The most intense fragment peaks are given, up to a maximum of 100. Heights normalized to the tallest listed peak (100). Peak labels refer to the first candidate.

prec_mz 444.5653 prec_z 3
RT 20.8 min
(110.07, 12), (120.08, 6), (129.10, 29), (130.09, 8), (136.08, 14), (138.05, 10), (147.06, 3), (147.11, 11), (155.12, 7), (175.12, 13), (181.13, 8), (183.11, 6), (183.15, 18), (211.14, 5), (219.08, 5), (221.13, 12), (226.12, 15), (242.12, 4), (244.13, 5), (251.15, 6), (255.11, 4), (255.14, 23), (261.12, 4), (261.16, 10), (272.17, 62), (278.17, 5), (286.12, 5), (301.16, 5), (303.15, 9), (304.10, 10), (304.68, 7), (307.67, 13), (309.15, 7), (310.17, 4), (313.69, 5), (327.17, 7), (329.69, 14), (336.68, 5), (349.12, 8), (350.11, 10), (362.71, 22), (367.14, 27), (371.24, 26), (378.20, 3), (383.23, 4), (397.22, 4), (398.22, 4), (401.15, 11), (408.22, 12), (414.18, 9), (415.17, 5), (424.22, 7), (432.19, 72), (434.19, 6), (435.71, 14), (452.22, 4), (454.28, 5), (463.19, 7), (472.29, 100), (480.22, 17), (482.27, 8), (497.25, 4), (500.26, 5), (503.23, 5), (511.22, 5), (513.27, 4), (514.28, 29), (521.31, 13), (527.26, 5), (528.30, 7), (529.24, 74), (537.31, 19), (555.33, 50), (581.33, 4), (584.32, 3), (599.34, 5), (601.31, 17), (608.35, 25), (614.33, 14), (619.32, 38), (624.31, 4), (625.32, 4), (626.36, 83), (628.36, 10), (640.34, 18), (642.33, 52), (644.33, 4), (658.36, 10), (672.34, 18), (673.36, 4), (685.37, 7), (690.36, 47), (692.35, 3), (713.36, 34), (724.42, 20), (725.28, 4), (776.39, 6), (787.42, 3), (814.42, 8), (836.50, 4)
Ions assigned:
472.29 → y4
626.36 → y6-CH4SO
529.24 → b4
432.19 → b3
272.17 → y2
642.33 → b5
555.33 → y5-CH4SO
690.36 → y6
619.32 → y5
713.36 → b6
371.24 → y3
255.14 → y2-NH3
672.34 → y6-H2O
183.15 → int PI-CO
601.31 → y5-H2O
614.33 → a5
175.12 → y1
401.15 → int C(+71.04)EP
304.10 → int C(+71.04)E
303.15 → b2
414.18 → b3-H2O
685.37 → a6
219.08 → int AM(+15.99)
278.17 → y5-CH4SO(2+)
301.16 → y5-H2O(2+)
286.12 → b2-NH3
415.17 → b3-NH3
454.28 → y4-H2O
336.68 → y6-H2O(2+)
211.14 → int PI
310.17 → y5(2+)
624.31 → b5-H2O
836.50 → y8-CH4SO
Interpretation: KC(+71.04)EPIAM(+15.99)TVPR (0.75); alternatively something else (0.25)
Measured neutral mass: 1330.674 Da

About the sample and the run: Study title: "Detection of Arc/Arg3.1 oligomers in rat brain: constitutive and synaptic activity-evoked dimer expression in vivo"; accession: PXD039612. Taxon: Rattus norvegicus. The proteins had been digested by trypsin. The spectra come from Orbitrap Exploris 480, and fragmentation was by HCD.